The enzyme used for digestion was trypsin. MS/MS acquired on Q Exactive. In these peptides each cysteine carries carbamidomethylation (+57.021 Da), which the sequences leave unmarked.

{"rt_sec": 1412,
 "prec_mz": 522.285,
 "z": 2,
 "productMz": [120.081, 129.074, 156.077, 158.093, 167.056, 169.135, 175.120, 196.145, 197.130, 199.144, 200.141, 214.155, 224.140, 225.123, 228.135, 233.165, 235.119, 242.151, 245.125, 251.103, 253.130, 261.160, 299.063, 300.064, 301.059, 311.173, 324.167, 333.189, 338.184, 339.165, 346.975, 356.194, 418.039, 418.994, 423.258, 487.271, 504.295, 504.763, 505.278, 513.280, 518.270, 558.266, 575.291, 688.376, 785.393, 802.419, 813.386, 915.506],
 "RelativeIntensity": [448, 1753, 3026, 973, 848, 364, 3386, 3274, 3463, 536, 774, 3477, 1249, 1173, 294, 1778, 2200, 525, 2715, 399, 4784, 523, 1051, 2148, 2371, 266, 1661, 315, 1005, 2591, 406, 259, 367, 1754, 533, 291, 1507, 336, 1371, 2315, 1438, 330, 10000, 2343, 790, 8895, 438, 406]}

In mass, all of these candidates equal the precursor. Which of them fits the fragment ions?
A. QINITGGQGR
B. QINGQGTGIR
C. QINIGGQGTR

Option C.

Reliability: 0.99
Annotation:
158.093: y1-NH3
175.120: y1
200.141: internal IN-CO
214.155: a2
224.140: b2-H2O
225.123: b2-NH3
228.135: internal IN
242.151: b2
333.189: y3
338.184: b3-H2O
339.165: b3-NH3
356.194: b3
513.280: precursor-H2O^2
518.270: y5
558.266: y6-NH3
575.291: y6
688.376: y7
785.393: y8-NH3
802.419: y8
915.506: y9